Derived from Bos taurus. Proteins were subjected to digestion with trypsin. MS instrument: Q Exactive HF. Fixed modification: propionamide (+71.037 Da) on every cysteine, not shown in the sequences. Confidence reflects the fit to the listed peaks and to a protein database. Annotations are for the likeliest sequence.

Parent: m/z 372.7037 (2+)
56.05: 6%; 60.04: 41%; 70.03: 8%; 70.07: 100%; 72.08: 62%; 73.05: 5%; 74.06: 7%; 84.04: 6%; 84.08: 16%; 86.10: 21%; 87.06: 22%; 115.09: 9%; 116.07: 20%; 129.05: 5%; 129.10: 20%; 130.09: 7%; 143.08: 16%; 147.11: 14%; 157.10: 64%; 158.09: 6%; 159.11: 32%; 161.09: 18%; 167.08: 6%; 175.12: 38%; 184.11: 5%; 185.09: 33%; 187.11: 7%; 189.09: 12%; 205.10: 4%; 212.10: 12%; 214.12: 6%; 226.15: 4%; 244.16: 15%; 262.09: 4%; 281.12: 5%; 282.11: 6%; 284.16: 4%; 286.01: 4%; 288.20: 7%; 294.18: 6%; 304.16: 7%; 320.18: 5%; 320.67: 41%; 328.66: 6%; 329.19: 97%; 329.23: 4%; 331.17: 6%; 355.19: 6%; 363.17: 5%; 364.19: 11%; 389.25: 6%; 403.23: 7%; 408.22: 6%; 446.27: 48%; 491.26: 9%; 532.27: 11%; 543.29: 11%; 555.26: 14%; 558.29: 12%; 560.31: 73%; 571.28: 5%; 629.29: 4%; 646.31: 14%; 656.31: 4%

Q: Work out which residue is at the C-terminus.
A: Arginine, i.e. R.

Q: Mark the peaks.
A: {"175.12": "y1 +R", "288.20": "y2 +I", "389.25": "y3 +T", "446.27": "y4 +G", "560.31": "y5 +N", "329.19": "y6(2+) +P", "185.09": "b2 +SP", "158.09": "y1-NH3", "543.29": "y5-NH3", "320.18": "y6-H2O(2+)", "320.67": "y6-NH3(2+)", "167.08": "b2-H2O", "281.12": "b3-H2O", "282.11": "b3-NH3", "60.04": "a1", "157.10": "a2", "184.11": "internal PN-CO", "212.10": "internal PN", "70.07": "imm P", "74.06": "imm T", "86.10": "imm L/I", "87.06": "imm N"}

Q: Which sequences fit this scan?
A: SPNGTIR [secure, 99%]

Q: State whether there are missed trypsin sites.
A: Count: 0.